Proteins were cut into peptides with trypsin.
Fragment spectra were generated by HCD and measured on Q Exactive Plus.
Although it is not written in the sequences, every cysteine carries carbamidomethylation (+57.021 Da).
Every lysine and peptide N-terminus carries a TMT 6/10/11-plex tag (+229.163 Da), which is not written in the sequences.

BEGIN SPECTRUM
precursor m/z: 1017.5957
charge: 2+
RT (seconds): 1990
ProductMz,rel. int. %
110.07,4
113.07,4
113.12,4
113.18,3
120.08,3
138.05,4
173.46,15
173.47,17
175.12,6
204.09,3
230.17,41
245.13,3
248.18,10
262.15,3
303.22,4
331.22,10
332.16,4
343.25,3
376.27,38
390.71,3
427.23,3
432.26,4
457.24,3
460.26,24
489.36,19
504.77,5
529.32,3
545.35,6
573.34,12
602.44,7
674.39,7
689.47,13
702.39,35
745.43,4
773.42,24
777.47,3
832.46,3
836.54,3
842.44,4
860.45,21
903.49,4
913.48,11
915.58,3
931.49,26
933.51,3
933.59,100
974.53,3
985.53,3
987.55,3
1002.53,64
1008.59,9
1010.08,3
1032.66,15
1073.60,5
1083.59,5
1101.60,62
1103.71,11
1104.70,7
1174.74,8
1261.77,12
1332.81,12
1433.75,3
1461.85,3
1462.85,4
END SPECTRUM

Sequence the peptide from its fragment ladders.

The precursor ion (m/z 1017.5957, charge 2+) has a neutral mass of 2033.177 Da.

Stepping through the y ions from the C-terminus, beginning from water plus a proton (19.018):
y1 376.27: +357.25 = K(+229.16)
y2 489.36: +113.09 = L/I
y3 602.44: +113.08 = L/I
y4 689.47: +87.03 = S
y5 836.54: +147.07 = F
y6 933.59: +97.05 = P
y7 1032.66: +99.07 = V
y9 1174.74: +142.08 = tentatively A + A
y10 1261.77: +87.03 = S
y11 1332.81: +71.04 = A
y12 1461.85: +129.04 = E
MH+ - last y ion: 572.33 = a gap (residues unknown)

b-ion ladder, read starting at the N-terminus, from a single proton (1.007):
b1 331.22: +330.21 = T with the terminal +229.16
b2 460.26: +129.04 = E
b3 573.34: +113.08 = L/I
b4 702.39: +129.05 = E
b5 773.42: +71.03 = A
b6 860.45: +87.03 = S
b7 931.49: +71.04 = A
b8 1002.53: +71.04 = A
b9 1101.60: +99.07 = V

Matched to TELEASAAVPFSLLK, 2033.181 Da calc. These steps cannot tell L from I.

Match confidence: confident
Ion assignments:
| m/z | ion |
|---|---|
| 376.27 | y(1) |
| 489.36 | y(2) |
| 602.44 | y(3) |
| 689.47 | y(4) |
| 836.54 | y(5) |
| 933.59 | y(6) |
| 1032.66 | y(7) |
| 1174.74 | y(9) |
| 1261.77 | y(10) |
| 1332.81 | y(11) |
| 1461.85 | y(12) |
| 331.22 | b(1) |
| 460.26 | b(2) |
| 573.34 | b(3) |
| 702.39 | b(4) |
| 773.42 | b(5) |
| 860.45 | b(6) |
| 931.49 | b(7) |
| 1002.53 | b(8) |
| 1101.60 | b(9) |
| 915.58 | y(6)-18 |
| 842.44 | b(6)-18 |
| 913.48 | b(7)-18 |
| 1083.59 | b(9)-18 |
| 303.22 | a(1) |
| 432.26 | a(2) |
| 545.35 | a(3) |
| 674.39 | a(4) |
| 745.43 | a(5) |
| 832.46 | a(6) |
| 974.53 | a(8) |
| 1073.60 | a(9) |
| 1008.59 | precursor-18^2 |
| 245.13 | internal PF |
| 332.16 | internal PFS |
| 120.08 | imm. F |
| 230.17 | cleaved tag |
| 1462.85 | y(12) iso1 |